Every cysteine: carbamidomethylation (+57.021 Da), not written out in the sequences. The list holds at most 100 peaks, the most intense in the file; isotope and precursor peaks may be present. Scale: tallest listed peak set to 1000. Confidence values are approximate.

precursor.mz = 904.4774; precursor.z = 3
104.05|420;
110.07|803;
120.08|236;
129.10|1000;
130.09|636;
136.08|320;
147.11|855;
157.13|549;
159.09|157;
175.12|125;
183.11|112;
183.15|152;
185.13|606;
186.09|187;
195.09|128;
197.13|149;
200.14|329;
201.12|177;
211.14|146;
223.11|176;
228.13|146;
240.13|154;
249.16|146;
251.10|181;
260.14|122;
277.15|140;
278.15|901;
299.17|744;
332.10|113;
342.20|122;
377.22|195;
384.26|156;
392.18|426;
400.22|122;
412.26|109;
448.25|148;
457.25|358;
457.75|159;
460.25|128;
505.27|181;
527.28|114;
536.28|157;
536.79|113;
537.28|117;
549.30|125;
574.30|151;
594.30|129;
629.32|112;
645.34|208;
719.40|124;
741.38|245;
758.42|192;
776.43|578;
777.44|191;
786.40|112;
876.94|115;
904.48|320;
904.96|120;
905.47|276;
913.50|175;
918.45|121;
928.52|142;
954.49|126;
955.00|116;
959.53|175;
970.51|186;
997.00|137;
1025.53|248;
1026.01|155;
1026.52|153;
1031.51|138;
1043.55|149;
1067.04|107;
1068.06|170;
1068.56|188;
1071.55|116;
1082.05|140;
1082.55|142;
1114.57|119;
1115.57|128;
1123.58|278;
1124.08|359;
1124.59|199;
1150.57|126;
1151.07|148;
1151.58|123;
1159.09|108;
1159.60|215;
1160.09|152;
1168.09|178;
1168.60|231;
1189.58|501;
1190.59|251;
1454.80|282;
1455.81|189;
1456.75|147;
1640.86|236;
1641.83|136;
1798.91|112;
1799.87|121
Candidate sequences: {"LANIDYLRPIVADADTGHGGLTAVMK": "99%"}
PTMs: none; Formula: C119H195N33O37S; Error: -0.3 ppm; Intensity explained: 70%; Backbone bonds with an ion: 17 of 25; Species: Neurospora crassa; Measured neutral mass: 2710.410 Da; Order not shown by the fragments: L1-A2, Y6-R8, P9-D13, A14-D15
Fragment ions: [(104.05, "M immonium"), (110.07, "H immonium"), (129.10, "y1-18"), (130.09, "y1-17"), (136.08, "Y immonium"), (147.11, "y1"), (157.13, "a2"), (183.15, "int. PI-28"), (185.13, "b2"), (186.09, "int. AN"), (195.09, "int. GH"), (200.14, "int. NI-28"), (211.14, "int. PI"), (228.13, "int. NI"), (249.16, "int. YL-28"), (260.14, "y2-18"), (277.15, "int. YL"), (278.15, "y2"), (299.17, "b3"), (377.22, "y3"), (384.26, "a4"), (392.18, "int. IDY"), (412.26, "b4"), (448.25, "y4"), (457.25, "y9(2+)"), (457.75, "y9(2+) iso1"), (505.27, "int. IDYL"), (527.28, "b5"), (536.28, "y11(2+)"), (536.79, "y11(2+) iso1"), (537.28, "y11(2+) iso2"), (549.30, "y5"), (629.32, "y13(2+)"), (719.40, "y7"), (758.42, "y8-18"), (776.43, "y8"), (777.44, "y8 iso1"), (786.40, "b7-17"), (876.94, "y18(2+)"), (913.50, "y9"), (959.53, "b8"), (970.51, "y10"), (997.00, "b19(2+)"), (1025.53, "b20(2+)"), (1071.55, "y11"), (1082.05, "b21(2+)"), (1082.55, "b21(2+) iso1"), (1123.58, "b22-18(2+)"), (1124.08, "b22-18(2+) iso1"), (1124.59, "b22-18(2+) iso2"), (1150.57, "y22(2+)"), (1151.07, "y22(2+) iso1"), (1151.58, "y22(2+) iso2"), (1159.09, "b23-18(2+)"), (1159.60, "b23-17(2+)"), (1168.09, "b23(2+)"), (1454.80, "b13"), (1455.81, "b13 iso1"), (1640.86, "b15"), (1798.91, "b17")]

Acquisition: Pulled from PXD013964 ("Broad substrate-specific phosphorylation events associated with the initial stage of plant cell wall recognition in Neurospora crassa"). The sample comes from Neurospora crassa. The study asks how Neurospora crassa changes protein phosphorylation in the first minutes after sensing plant cell wall-related sugars. Sucrose-grown wild-type mycelium was starved briefly, then shifted for 2 min to D-galacturonic acid plus L-rhamnose, D-glucose, D-xylose, cellobiose or glucomannodextrins, or kept for 1 h without carbon, with 4 biological replicates. Global proteome and IMAC-enriched phosphoproteome were measured label-free. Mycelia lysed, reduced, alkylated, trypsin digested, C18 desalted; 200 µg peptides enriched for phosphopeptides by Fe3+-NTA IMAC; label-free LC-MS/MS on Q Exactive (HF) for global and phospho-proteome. The proteins underwent trypsin digestion.